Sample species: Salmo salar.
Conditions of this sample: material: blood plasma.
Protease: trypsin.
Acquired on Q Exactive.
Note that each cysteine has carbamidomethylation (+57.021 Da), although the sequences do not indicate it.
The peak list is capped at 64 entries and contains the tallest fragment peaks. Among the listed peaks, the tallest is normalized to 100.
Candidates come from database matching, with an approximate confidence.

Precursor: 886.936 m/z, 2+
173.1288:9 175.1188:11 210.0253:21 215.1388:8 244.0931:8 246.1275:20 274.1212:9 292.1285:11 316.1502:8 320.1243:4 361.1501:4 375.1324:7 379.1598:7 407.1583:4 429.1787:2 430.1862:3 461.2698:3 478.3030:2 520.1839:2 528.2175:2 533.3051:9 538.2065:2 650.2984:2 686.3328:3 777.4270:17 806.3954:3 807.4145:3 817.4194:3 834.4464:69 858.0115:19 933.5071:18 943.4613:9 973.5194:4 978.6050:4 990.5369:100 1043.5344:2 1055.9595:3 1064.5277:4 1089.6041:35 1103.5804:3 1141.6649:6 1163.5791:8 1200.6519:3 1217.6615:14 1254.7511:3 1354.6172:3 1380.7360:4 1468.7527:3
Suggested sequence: MSSSYQVGVGPFGSITR
Estimated confidence: confident
Theoretical neutral mass: 1771.8563 Da | Bonds covered: 9 of 16 | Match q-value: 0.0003 | Source protein: Zona pellucida sperm-binding protein 4 (LOC106573520, A0A1S3MLW1) | Protein positions: 285-301 | Taxon: Salmo salar | Measured neutral mass: 1771.857 Da | Residues whose order the peaks leave open: M1-S4, P11-F12, G13-T16
Ions assigned: {"175.1188": "y(1)", "215.1388": "internal IT", "292.1285": "internal YQ", "361.1501": "internal SYQ-H2O", "375.1324": "b(4)-H2O", "379.1598": "internal SYQ", "533.3051": "y(5)", "777.4270": "y(7)", "817.4194": "y(8)-NH3", "834.4464": "y(8)", "933.5071": "y(9)", "990.5369": "y(10)", "1089.6041": "y(11)", "1217.6615": "y(12)", "1380.7360": "y(13)"}